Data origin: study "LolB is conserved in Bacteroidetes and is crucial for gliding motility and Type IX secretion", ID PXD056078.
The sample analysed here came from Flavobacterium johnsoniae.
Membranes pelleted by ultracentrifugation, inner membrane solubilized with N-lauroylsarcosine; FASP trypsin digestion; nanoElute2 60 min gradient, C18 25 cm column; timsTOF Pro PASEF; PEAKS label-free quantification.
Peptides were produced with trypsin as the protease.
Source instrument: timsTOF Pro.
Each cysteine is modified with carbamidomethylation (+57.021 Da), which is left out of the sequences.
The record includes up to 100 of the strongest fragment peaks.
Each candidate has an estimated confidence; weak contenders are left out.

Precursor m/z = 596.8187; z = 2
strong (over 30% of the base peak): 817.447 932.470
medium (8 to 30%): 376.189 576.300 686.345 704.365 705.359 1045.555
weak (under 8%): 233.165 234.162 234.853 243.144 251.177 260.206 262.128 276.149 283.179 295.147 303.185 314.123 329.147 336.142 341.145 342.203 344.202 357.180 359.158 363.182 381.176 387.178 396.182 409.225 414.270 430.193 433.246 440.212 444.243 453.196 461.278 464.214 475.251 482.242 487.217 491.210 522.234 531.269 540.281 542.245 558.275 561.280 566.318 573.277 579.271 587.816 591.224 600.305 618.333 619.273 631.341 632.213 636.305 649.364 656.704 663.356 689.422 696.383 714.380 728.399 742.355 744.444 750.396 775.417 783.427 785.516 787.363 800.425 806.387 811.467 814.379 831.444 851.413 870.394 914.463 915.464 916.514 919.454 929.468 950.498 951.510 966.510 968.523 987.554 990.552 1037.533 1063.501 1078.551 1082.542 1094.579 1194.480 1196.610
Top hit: FLDLQTVNDK [99%]
Mods: none
Molecular formula: C53H85N13O18
Theoretical neutral mass: 1191.6136 Da
Explained intensity: 55%
Bond coverage: 7 of 9
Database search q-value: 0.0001
Order not fixed by the main ion series: N8-K10
Annotation: y4 475.25; y5 576.30; y6 704.37; y7++ 409.23; y8 932.47; y9 1045.56; b3 376.19; b7 817.45; y3-NH3 359.16; y6-H2O 686.35; b5-NH3 600.31; b7-NH3 800.43; b8-NH3 914.46; a2 233.17; parent-H2O++ 587.82; internal VND 329.15; internal LDL 342.20; internal DLQ 357.18; internal TVND 430.19